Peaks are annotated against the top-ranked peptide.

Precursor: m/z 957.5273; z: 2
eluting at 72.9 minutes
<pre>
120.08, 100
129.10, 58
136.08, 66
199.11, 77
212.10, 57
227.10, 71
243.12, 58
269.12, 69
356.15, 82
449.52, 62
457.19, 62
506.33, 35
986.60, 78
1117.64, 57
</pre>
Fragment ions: 120.08 (immonium F), 129.10 (y1-H2O), 199.11 (b2), 227.10 (int(PE)), 269.12 (int(PGN)), 356.15 (int(PEE)), 457.19 (b4), 506.33 (y4), 986.60 (y9), 1117.64 (y10)
Assignment: TPEELQVMPGNIVFVLK
Reliability: 0.90
Molecular formula: C88H144N20O25S | Calculated mass: 1913.0332 Da | Intensity explained: 74% | Cleavages seen: 5 of 16 | Protein match: Neutrophil cytosol factor 2 (NCF2, F6T8Y6) | Species: Equus caballus | Residues the ladder does not order: T1-P2, L5-V7, P9-V13, F14-K17

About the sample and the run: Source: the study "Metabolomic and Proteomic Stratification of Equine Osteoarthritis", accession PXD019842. This one is from Equus caballus. Digestion of the proteins employed trypsin. Instrument = Q Exactive.